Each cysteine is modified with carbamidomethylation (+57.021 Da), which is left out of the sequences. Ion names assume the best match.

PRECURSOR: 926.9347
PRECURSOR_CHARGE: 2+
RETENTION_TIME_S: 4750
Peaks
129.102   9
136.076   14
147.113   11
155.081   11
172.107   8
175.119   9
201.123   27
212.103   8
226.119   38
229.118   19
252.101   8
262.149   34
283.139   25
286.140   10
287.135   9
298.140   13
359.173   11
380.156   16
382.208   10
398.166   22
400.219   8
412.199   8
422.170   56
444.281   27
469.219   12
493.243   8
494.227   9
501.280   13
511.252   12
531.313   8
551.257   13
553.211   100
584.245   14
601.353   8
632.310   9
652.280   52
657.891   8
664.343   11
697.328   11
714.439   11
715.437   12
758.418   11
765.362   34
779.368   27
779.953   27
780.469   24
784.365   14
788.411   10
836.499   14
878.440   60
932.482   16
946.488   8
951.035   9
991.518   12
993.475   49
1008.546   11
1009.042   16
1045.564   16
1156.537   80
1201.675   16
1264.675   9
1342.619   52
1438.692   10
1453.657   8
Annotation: y1 +K = 147.11, y3 +CD = 422.17, y4 +M = 553.21, y5 +V = 652.28, y6 +L = 765.36, y7 +L = 878.44, y8 +D = 993.48, y9 +Y = 1156.54, y10 +W = 1342.62, y12^2 +PQ = 784.37, b2 +ID = 229.12, b3 +G = 286.14, b5 +PQ = 511.25, b6 +W = 697.33, y1-18 = 129.10, y11-17 = 1453.66, b5-18 = 493.24, b5-17 = 494.23, a2 = 201.12, internal GP = 155.08, internal PQ = 226.12, internal GPQ = 283.14, internal DGPQ = 398.17, internal PQW = 412.20, internal GPQW = 469.22, Y immonium = 136.08
Shortlist:
* IDGPQWYDLLVMCDK: 99%
Mass error: +0.7 ppm
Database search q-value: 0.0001
Stretches of unproven order: I1-D2, P4-Q5, C13-D14

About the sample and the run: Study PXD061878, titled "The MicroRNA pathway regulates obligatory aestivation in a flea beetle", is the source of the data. The sample is from Psylliodes chrysocephalus. Recorded for this sample: material: whole body, adult females (pool of 4). The digest was prepared with trypsin. Setup: Q Exactive, HCD.